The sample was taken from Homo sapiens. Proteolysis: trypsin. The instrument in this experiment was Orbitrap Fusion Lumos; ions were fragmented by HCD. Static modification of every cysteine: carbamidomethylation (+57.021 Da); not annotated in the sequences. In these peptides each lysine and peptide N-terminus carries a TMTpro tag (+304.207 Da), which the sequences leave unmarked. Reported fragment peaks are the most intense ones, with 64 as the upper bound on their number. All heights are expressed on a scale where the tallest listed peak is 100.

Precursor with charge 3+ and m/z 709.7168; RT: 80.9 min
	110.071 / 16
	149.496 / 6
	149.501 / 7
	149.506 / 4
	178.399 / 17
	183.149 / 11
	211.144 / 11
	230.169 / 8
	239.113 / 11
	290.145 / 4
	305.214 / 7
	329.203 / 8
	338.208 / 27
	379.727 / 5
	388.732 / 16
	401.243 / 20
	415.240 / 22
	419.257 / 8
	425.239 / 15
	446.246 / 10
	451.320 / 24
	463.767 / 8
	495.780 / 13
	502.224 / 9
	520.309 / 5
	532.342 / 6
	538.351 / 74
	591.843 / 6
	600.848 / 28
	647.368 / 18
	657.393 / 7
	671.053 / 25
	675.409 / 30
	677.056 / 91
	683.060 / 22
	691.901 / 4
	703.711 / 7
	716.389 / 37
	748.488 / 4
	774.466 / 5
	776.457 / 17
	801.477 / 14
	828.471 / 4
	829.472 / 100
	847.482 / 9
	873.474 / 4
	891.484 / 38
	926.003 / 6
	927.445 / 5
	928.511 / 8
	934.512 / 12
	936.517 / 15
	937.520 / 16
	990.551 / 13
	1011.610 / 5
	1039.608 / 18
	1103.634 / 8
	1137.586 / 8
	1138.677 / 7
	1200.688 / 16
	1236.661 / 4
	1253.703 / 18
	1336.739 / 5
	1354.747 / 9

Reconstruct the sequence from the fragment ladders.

The precursor is at m/z 709.7168, its charge is 3+, and its neutral mass is 2126.129 Da.

Reading from the C-terminal end, the y series starts at water plus a proton (19.018):
y1 451.320: +432.302 = K(+304.21)
y2 538.351: +87.031 = S
y3 675.409: +137.058 = H
y4 776.457: +101.048 = T
y5 891.484: +115.027 = D
y6 990.551: +99.067 = V
y7 1103.634: +113.083 = L/I
y8 1200.688: +97.054 = P
Last y -> MH+ (whole peptide): 926.45 = a stretch of undetermined residues

Here is the b series, read from the N-terminus and starting from a proton (1.007):
b1 419.257: +418.250 = N with the terminal +304.21
b2 532.342: +113.085 = L/I
b3 647.368: +115.026 = D
b(n) 927.445: +280.077 = a stretch of undetermined residues
b(n) 1137.586: +210.141 = a mass that would fit L/I + P
b(n) 1236.661: +99.075 = V

Together the steps give NLD<gap 280.077>PLVDTHSK, with each open stretch written as its mass. Read L as L or I.

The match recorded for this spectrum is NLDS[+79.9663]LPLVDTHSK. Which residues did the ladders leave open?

S[+79.9663]L accounts for the 280.077 gap (calc. 280.082).
Peptide mass: 2126.127 Da (calculated).

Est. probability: 0.99
Peak assignments:
- y1+, 451.320
- y2+, 538.351
- y3+, 675.409
- y3++, 338.208
- y4+, 776.457
- y4++, 388.732
- y5+, 891.484
- y5++, 446.246
- y6+, 990.551
- y6++, 495.780
- y7+, 1103.634
- y8+, 1200.688
- y8++, 600.848
- y9++, 657.393
- b1+, 419.257
- b2+, 532.342
- b3+, 647.368
- b5+, 927.445
- b7+, 1137.586
- b8+, 1236.661
- y3-H2O++, 329.203
- y4-H2O++, 379.727
- y5-H2O+, 873.474
- y8-H2O++, 591.843
- y10-H3PO4++, 691.901
- b4-H3PO4+, 716.389
- b5-H3PO4+, 829.472
- b7-H3PO4+, 1039.608
- b8-H3PO4+, 1138.677
- b9-H3PO4+, 1253.703
- b10-H3PO4+, 1354.747
- parent-H3PO4+++, 677.056
- parent-H2O+++, 703.711
- internal-LP-CO, 183.149
- internal-LP, 211.144
- internal-TH, 239.113
- internal-PLVD, 425.239
- Imm-H, 110.071
- whole tag, 305.214